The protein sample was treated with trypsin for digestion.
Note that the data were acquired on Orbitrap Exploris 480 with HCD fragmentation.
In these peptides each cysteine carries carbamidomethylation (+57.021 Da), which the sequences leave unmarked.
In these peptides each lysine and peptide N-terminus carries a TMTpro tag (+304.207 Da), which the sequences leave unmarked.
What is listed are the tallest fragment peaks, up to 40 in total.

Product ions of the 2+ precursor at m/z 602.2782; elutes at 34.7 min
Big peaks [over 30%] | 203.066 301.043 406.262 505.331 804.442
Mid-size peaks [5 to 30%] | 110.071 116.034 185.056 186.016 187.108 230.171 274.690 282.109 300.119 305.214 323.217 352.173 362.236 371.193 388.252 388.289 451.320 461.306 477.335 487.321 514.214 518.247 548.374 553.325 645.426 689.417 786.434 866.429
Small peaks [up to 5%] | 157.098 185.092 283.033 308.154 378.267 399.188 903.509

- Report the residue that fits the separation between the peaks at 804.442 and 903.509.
  Here the gap is 99.067, a match for valine (V) with its residue mass of 99.068.

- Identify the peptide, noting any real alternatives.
  TVPSDVDS(+79.97) (prob. 99%)

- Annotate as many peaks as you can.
  186.016 → y1
301.043 → y2
406.262 → b1
505.331 → b2
689.417 → b4
804.442 → b5
903.509 → b6
203.066 → y2-H3PO4
283.033 → y2-H2O
487.321 → b2-H2O
786.434 → b5-H2O
378.267 → a1
477.335 → a2
157.098 → int. PS-CO
185.092 → int. PS
282.109 → int. PSD-H2O
300.119 → int. PSD
399.188 → int. VPSD
514.214 → int. PSDVD
305.214 → whole tag

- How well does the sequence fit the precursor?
  Expected m/z 602.2769; deviation +2.2 ppm.

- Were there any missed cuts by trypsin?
  Count: 0.

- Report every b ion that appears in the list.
  b1, b2, b4, b5 and b6.